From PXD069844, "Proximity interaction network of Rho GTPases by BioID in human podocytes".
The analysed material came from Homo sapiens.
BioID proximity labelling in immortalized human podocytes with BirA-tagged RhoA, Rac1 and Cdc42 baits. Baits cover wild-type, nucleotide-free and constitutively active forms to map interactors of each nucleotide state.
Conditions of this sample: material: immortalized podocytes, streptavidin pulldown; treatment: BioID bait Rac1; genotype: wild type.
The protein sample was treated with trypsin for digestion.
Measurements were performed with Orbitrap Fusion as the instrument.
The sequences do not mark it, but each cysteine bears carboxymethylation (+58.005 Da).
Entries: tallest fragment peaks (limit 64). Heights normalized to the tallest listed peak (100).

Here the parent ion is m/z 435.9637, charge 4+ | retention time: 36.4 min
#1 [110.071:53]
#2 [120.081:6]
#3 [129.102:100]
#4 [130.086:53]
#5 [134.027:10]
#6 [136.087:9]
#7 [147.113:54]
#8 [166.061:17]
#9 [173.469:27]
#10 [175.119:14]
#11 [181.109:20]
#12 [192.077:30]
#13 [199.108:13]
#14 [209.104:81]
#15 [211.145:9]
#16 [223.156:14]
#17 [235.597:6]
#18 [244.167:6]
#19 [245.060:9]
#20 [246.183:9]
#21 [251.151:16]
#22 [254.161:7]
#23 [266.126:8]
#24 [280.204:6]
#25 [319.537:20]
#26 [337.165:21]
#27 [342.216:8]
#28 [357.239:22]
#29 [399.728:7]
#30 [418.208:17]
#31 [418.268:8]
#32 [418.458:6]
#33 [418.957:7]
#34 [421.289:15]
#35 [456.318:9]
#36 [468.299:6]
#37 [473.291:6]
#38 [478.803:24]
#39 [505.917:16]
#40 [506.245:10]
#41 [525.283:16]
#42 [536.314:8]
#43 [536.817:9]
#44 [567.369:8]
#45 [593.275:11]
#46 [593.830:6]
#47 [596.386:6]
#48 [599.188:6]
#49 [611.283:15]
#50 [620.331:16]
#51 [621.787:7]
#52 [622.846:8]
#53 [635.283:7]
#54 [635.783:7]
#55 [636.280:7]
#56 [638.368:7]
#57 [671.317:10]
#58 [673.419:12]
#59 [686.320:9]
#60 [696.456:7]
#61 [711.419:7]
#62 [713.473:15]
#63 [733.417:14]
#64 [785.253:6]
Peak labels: 147.113 (y1) | 246.183 (y2) | 456.318 (y4) | 713.473 (y6) | 357.239 (y6++) | 421.289 (y7++) | 478.803 (y8++) | 319.537 (y8+++) | 536.314 (y9++) | 593.830 (y10++) | 418.208 (y14++++) | 209.104 (b2) | 337.165 (b3) | 785.253 (b7) | 129.102 (y1-H2O) | 130.086 (y1-NH3) | 696.456 (y6-NH3) | 181.109 (a2) | 211.145 (internal PL) | 254.161 (internal RP) | 266.126 (internal HQ) | 468.299 (internal TRPL) | 110.071 (immonium H) | 418.458 (y14++++ M+1) | 536.817 (y9++ M+1)
Sequence: AHQCGDDDKTRPLVK
Estimated probability: 99%
Mods: only the fixed ones
Formula: C71H117N23O26S
Calculated mass: 1739.8261 Da
Error: -0.2 ppm
Taxon: Homo sapiens
Stretches of unproven order: C4-G5, T10-R11, P12-L13